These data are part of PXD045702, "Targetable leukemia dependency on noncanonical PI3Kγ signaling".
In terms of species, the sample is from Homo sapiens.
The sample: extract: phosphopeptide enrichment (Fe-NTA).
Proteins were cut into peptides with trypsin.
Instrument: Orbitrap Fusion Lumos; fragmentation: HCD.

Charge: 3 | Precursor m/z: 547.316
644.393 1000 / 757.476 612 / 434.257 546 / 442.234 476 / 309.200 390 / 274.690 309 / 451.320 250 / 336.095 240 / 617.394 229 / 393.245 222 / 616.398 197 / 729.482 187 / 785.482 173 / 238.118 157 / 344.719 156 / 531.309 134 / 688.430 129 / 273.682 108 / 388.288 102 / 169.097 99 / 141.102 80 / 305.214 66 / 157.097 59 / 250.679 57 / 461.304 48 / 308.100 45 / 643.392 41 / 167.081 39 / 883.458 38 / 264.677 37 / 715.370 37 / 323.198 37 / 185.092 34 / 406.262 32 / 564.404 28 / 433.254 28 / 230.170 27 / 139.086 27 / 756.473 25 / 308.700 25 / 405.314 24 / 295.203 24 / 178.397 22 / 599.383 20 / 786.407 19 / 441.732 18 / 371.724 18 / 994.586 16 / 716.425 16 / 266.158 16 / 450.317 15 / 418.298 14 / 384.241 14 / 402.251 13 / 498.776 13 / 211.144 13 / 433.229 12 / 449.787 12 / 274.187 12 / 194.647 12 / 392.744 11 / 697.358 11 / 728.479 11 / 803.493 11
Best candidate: (tmtpro)-EPLIPAS(ph)PK(tmtpro) (99%)
Modifications: a TMTpro tag on the N-terminus, phosphorylation on S7 and a TMTpro tag on K9
Elemental formula: C60[13C]14H125N12[15N]4O22P
Monoisotopic mass: 1638.9243 Da
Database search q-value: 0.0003
Protein's organism: Homo sapiens
Measured neutral mass: 1638.926 Da
Order not fixed by the main ion series: none
Explained peaks:
ion	m/z
y1	451.320
y2^2+	274.690
y3	715.370
y4	786.407
y5	883.458
y5^2+	442.234
y6^2+	498.776
b1	434.257
b2	531.309
b3	644.393
b4	757.476
y3-H3PO4	617.394
y3-H2O	697.358
y3-H3PO4^2+	309.200
y4-H3PO4	688.430
y4-H3PO4^2+	344.719
y5-H3PO4	785.482
y5-H3PO4^2+	393.245
y5-H2O^2+	433.229
y6-H3PO4^2+	449.787
b7-H3PO4	994.586
a1	406.262
a3	616.398
a4	729.482
internal PA-CO	141.102
internal PA	169.097
internal PL	211.144
internal PAS(ph)	336.095
whole tag	305.214